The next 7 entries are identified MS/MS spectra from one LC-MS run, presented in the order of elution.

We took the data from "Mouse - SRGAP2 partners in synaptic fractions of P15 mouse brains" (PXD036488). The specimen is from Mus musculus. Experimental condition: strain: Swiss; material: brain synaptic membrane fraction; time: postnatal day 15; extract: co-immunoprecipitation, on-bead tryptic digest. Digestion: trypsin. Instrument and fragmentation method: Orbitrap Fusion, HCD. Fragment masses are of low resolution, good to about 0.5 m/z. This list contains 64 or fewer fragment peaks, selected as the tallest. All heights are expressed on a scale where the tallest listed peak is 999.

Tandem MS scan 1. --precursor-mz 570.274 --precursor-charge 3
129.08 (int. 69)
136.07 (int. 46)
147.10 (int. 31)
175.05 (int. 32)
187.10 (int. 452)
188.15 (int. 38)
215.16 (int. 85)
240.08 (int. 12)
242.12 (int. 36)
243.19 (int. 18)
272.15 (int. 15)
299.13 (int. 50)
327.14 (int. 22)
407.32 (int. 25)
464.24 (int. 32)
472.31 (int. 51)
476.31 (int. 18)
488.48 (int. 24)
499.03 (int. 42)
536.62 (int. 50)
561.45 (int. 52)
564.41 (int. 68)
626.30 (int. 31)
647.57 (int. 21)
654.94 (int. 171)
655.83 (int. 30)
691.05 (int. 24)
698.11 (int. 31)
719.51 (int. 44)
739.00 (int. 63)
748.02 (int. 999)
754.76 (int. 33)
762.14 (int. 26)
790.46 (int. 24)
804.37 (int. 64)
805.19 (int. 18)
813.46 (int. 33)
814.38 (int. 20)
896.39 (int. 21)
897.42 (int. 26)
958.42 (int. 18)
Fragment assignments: immonium Y 136.07, y1 175.05, a2 187.10, b2 215.16, b3 272.15, y4 464.24, p-H2O³⁺ 564.41, y10²⁺ 626.30, y11²⁺ 654.94, y12²⁺ 719.51, y13²⁺ 748.02, y8 958.42
Proposed peptides:
#1 TLGEGHRAEYMTTSR - 0.99
Matched intensity: 67%; Species: Mus musculus; Neutral mass: 1707.800 Da

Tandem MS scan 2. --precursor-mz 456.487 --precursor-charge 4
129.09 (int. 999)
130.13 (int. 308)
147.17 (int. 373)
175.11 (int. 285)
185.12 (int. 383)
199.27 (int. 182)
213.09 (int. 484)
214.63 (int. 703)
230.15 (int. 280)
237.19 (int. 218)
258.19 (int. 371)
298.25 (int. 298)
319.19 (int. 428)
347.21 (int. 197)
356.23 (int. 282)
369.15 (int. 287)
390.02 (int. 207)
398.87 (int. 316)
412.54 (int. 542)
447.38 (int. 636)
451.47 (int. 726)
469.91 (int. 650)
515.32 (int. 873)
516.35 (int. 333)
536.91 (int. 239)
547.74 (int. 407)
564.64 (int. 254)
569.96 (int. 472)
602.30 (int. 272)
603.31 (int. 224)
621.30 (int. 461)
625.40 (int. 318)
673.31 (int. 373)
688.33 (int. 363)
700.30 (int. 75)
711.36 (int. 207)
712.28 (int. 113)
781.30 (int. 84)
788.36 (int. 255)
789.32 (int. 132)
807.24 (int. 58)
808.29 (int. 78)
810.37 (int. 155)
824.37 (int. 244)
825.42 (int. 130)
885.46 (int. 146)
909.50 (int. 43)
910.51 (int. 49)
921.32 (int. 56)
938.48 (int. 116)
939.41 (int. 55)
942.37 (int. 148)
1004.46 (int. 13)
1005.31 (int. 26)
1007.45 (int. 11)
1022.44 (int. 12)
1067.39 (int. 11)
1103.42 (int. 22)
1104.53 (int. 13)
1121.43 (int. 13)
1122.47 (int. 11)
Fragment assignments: y1-H2O 129.09, y1 147.17, y5²⁺ 258.19, y3 319.19, b7²⁺ 356.23, b9²⁺ 469.91, y5 515.32, y5+i 516.35, y16³⁺ 536.91, y6 602.30, y7 673.31, b7 711.36, b7+i 712.28, y8 788.36, y8+i 789.32, b8-NH3 807.24, b8 824.37, b8+i 825.42, y9 885.46, a9 910.51, b9-NH3 921.32, b9 938.48, b9+i 939.41
Proposed peptides:
#1 KSHSSPSLNPDASPVTAK - 0.99
Matched intensity: 42%; Species: Mus musculus; Neutral mass: 1821.919 Da

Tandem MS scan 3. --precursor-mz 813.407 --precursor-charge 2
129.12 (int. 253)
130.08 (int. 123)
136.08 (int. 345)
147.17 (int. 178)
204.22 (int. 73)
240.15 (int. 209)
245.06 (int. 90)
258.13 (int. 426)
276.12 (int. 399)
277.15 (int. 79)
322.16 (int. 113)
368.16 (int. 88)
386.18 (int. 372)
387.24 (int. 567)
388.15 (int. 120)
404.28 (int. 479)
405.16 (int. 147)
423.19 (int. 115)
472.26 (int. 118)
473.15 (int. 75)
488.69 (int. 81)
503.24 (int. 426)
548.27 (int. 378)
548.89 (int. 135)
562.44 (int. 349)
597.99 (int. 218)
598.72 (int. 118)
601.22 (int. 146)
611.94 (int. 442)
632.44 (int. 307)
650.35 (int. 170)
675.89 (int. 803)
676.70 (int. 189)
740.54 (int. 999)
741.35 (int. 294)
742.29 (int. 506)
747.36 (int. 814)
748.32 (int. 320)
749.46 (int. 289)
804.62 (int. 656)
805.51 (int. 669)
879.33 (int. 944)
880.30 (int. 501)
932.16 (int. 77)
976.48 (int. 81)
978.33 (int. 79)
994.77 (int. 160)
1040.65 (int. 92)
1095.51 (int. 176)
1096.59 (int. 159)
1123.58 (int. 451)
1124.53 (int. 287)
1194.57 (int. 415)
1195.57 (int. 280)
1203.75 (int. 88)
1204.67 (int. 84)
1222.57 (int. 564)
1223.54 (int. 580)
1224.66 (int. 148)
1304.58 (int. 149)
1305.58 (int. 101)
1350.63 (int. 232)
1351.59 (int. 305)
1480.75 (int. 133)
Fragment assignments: y1-H2O 129.12, immonium Y 136.08, y1 147.17, y2-H2O 258.13, y2 276.12, b3 322.16, y3-H2O 386.18, y3 404.28, b4 423.19, b8²⁺ 488.69, y4 503.24, b9²⁺ 562.44, b10²⁺ 611.94, y5 650.35, b11²⁺ 675.89, b12²⁺ 740.54, b6 742.29, y6 747.36, y6+i 748.32, p-H2O²⁺ 804.62, b7 879.33, b7+i 880.30, b8 976.48, y8 1040.65, a9 1095.51, b9 1123.58, b9+i 1124.53, y9 1203.75, y9+i 1204.67, b10 1222.57, y10 1304.58, y10+i 1305.58, b11 1350.63
Proposed peptides:
#1 TGYTYRHPFVQEK - 0.99
Matched intensity: 64%; Species: Mus musculus; Neutral mass: 1624.799 Da

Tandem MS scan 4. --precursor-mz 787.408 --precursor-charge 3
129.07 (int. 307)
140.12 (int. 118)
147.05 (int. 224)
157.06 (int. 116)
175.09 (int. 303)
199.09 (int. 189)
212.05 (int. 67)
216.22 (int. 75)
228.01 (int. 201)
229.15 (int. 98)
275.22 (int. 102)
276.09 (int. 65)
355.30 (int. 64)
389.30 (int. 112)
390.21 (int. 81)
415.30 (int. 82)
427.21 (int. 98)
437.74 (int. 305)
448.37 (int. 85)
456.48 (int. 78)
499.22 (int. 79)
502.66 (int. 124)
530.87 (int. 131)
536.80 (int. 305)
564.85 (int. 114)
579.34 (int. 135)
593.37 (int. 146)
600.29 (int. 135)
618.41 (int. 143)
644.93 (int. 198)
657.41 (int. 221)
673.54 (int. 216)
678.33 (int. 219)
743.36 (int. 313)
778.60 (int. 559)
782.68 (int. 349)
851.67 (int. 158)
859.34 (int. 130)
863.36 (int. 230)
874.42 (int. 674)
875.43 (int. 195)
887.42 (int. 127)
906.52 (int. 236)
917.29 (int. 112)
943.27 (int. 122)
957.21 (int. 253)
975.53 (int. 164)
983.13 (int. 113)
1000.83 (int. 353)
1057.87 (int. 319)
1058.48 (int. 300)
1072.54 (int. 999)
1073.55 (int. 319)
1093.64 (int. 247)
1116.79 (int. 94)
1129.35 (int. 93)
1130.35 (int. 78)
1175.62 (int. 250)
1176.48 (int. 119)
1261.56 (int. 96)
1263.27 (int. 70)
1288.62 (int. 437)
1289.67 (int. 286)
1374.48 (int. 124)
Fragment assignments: y1-H2O 129.07, y1 147.05, b2-H2O 157.06, b2 175.09, b3-H2O 228.01, y2 275.22, y7²⁺ 389.30, y8²⁺ 437.74, y10²⁺ 536.80, b12-H2O²⁺ 579.34, y11²⁺ 593.37, b13²⁺ 644.93, y12²⁺ 657.41, y6 678.33, b9 863.36, y8 874.42, y8+i 875.43, y17²⁺ 906.52, y18²⁺ 957.21, y9 975.53, y19²⁺ 1000.83, y20²⁺ 1057.87, y10 1072.54, y10+i 1073.55, y21²⁺ 1093.64, b12 1175.62, b12+i 1176.48, b13 1288.62, b13+i 1289.67
Proposed peptides:
#1 SSADSTSARPSQIPTPVSTNTKK - 0.99
Matched intensity: 62%; Species: Mus musculus; Neutral mass: 2359.202 Da

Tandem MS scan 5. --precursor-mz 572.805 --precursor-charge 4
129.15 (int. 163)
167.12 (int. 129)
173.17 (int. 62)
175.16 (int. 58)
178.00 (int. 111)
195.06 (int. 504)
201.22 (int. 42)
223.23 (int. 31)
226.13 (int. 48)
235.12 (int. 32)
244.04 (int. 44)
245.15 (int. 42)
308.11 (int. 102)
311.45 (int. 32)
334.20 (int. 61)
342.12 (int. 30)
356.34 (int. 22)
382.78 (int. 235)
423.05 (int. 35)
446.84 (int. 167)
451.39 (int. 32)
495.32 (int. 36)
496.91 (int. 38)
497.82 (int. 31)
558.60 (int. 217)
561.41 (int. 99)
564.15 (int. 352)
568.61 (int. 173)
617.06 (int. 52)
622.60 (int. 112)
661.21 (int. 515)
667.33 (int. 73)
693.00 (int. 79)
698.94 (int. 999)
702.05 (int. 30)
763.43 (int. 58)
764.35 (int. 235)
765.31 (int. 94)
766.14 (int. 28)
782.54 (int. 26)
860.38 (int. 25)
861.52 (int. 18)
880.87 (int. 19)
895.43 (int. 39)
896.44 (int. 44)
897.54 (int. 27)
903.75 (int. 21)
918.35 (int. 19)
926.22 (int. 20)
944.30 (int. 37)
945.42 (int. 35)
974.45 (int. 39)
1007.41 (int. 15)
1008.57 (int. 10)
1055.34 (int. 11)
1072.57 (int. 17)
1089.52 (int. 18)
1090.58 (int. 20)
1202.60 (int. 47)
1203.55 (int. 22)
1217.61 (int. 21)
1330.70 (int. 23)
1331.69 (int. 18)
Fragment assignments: a2 167.12, y1 175.16, b2-NH3 178.00, b2 195.06, b3 308.11, y5²⁺ 334.20, b4 423.05, y7²⁺ 446.84, y9²⁺ 561.41, p-H2O⁴⁺ 568.61, y15³⁺ 622.60, y16³⁺ 661.21, y5 667.33, b12²⁺ 698.94, y6 764.35, y6+i 765.31, y10-NH3 1217.61
Proposed peptides:
#1 GHIDALRYQINDKPHNQIR - 0.99
Matched intensity: 60%; Species: Mus musculus; Neutral mass: 2287.191 Da

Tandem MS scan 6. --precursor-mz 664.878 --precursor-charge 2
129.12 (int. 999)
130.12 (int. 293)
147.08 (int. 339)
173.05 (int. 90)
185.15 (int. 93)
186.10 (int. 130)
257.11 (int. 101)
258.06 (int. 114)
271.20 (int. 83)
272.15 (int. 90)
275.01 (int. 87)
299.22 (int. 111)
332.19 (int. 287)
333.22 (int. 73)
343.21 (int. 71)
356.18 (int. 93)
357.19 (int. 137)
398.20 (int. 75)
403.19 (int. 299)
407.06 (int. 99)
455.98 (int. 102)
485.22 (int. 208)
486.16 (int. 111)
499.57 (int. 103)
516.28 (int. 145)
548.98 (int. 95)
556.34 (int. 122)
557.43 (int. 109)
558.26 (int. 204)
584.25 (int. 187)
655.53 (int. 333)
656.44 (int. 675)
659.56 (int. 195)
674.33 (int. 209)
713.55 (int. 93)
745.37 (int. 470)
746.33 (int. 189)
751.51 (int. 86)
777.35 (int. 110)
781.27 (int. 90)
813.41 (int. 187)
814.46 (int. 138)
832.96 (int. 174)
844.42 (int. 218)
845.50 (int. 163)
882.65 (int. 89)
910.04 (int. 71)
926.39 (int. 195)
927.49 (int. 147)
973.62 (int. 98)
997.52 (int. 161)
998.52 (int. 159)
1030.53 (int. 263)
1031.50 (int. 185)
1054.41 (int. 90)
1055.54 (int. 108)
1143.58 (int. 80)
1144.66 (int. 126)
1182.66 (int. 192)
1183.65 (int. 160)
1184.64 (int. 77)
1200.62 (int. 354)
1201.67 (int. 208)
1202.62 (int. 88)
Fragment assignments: y1-H2O 129.12, y1 147.08, b2 186.10, y2-H2O 257.11, y2-NH3 258.06, a3 271.20, y2 275.01, b3 299.22, y3 332.19, b4 356.18, b9-H2O²⁺ 398.20, y4 403.19, b5 485.22, y5 516.28, a6 556.34, b6 584.25, y7 674.33, y8 745.37, y8+i 746.33, b9 813.41, y9 844.42, b10 926.39, b10+i 927.49, y10 973.62, b11 997.52, y11 1030.53, y11+i 1031.50, b12 1054.41, y12 1143.58, b13 1182.66, b13+i 1183.65, y13 1200.62, y13+i 1201.67
Proposed peptides:
#1 KGLGEVAGTIAGQK - 0.99
Matched intensity: 60%; Species: Mus musculus; Neutral mass: 1327.741 Da

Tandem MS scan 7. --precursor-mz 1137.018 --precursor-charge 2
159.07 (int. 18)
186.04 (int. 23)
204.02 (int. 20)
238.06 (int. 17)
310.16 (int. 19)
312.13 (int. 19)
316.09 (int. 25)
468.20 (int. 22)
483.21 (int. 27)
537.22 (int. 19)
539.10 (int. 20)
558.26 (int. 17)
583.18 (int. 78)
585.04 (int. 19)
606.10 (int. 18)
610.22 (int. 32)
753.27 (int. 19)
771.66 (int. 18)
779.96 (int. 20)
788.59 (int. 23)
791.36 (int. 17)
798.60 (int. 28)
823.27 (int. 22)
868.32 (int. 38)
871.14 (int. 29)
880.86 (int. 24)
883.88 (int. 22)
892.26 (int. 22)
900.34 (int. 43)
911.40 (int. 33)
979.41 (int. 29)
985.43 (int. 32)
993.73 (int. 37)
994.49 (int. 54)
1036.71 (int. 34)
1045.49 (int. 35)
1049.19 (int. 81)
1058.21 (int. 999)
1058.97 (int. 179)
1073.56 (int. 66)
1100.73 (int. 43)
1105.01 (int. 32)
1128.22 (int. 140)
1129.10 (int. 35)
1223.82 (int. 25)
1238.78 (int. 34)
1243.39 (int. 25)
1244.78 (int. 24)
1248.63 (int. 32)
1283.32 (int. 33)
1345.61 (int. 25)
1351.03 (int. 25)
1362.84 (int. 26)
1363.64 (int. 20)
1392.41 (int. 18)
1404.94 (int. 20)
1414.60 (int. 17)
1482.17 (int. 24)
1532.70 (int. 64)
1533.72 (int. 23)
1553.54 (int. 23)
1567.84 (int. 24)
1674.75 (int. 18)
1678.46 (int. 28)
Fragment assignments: y2-H2O 186.04, y2 204.02, b3-H2O 238.06, y3-NH3 316.09, y5 558.26, b9 911.40, b10-H2O 994.49, y9 1045.49, y19-H2O²⁺ 1049.19, y19²⁺ 1058.21, p-H2O²⁺ 1128.22, y12-NH3 1345.61, y14 1532.70, y14+i 1533.72
Proposed peptides:
#1 GTPPWSDGLTTDDSERPQEGK - 0.90
Matched intensity: 51%; Species: Mus musculus; Neutral mass: 2272.021 Da